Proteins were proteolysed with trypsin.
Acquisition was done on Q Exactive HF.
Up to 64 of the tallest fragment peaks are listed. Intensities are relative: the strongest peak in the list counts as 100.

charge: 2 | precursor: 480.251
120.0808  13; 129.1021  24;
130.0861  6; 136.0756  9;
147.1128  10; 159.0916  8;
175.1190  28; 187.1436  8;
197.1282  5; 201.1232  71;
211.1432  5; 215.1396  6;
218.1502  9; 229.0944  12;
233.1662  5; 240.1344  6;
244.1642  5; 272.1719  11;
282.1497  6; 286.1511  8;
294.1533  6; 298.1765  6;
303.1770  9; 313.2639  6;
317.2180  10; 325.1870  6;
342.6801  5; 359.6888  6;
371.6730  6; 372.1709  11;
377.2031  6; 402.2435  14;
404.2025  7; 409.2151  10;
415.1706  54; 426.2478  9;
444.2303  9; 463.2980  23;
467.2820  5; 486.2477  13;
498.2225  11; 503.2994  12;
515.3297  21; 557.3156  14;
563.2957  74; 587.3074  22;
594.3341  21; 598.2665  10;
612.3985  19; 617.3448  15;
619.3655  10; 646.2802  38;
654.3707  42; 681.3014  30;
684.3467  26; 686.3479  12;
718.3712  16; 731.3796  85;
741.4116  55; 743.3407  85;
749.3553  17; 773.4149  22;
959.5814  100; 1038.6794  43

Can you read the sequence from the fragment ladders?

Precursor at m/z 480.251 and 2+, hence neutral mass 958.487 Da.

Series: y; read from: C-terminus; start: water plus a proton (19.018):
y1 147.1128: +128.0950 = K
y2 218.1502: +71.0374 = A
y3 317.2180: +99.0678 = V
y4 503.2994: +186.0814 = W
y5 617.3448: +114.0454 = N
y6 731.3796: +114.0348 = N
Step from the final y ion to the whole peptide (MH+): 228.12 = a gap that fits D + L/I, or E + V (order open)

Combined: <gap 228.12>NNWVAK. These steps give only the mass of each gap.

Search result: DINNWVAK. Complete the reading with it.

228.12 Da is DI, whose residues add up to 228.111.
Its calculated mass is 958.487 Da, and the precursor gives 958.487.

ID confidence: 99%
Peak assignments: 147.11 -> y1+, 218.15 -> y2+, 317.22 -> y3+, 503.30 -> y4+, 617.34 -> y5+, 731.38 -> y6+, 129.10 -> y1-H2O+, 130.09 -> y1-NH3+, 201.12 -> a2+, 159.09 -> immonium W